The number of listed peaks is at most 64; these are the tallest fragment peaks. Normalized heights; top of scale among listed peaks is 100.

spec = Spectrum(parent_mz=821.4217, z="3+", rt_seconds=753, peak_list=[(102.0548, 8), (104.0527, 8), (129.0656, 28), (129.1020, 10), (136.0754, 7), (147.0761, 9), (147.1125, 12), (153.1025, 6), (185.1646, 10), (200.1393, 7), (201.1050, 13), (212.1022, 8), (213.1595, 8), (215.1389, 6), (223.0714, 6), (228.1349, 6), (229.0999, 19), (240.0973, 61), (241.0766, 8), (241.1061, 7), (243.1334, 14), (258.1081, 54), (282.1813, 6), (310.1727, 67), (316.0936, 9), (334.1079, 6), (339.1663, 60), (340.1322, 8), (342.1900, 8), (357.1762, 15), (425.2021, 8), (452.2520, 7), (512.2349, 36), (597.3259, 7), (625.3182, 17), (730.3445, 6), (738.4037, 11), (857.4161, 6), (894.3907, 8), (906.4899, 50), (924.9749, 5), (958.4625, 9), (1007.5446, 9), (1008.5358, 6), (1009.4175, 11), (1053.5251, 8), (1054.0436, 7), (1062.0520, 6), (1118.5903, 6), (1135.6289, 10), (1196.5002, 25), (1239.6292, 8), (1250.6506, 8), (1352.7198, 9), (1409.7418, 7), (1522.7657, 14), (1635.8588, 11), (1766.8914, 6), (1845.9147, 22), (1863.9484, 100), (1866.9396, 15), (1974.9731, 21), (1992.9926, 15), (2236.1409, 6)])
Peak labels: y1 +K at 147.1125, y2 +Y at 310.1727, y3 +D at 425.2021, y4 +S at 512.2349, y5 +I at 625.3182, y6 +L at 738.4037, y8 +PA at 906.4899, y9 +T at 1007.5446, y10 +K at 1135.6289, y11 +D at 1250.6506, y14 +NGT at 1522.7657, y15 +L at 1635.8588, y16 +M at 1766.8914, y17 +P at 1863.9484, y18 +E at 1992.9926, b2 +EQ at 258.1081, b3 +V at 357.1762, y1-H2O at 129.1020, y2-NH3++ at 147.0761, y18-H2O at 1974.9731, b2-H2O at 240.0973, b3-H2O at 339.1663, b4-H2O at 452.2520, a1 at 102.0548, int VL-CO at 185.1646, int QV-CO at 200.1393, int PM-CO at 201.1050, int VL at 213.1595, int LE-CO at 215.1389, int QV at 228.1349, int PM at 229.0999, int LE at 243.1334, int PAL at 282.1813, int PALISD at 597.3259, immonium M at 104.0527, immonium Y at 136.0754
Interpretation: EQVLEPMLNGTDKTPALISDYK
Est. probability: 99%
Mods: none
Formula: C108H176N26O37S
Explained intensity: 73%
Bond coverage: 17 of 21
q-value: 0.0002
Observed mass: 2461.243 Da

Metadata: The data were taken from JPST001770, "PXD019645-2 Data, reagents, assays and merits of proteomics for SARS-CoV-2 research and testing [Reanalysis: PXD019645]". Proteins were digested with trypsin. Run on Orbitrap Fusion Lumos.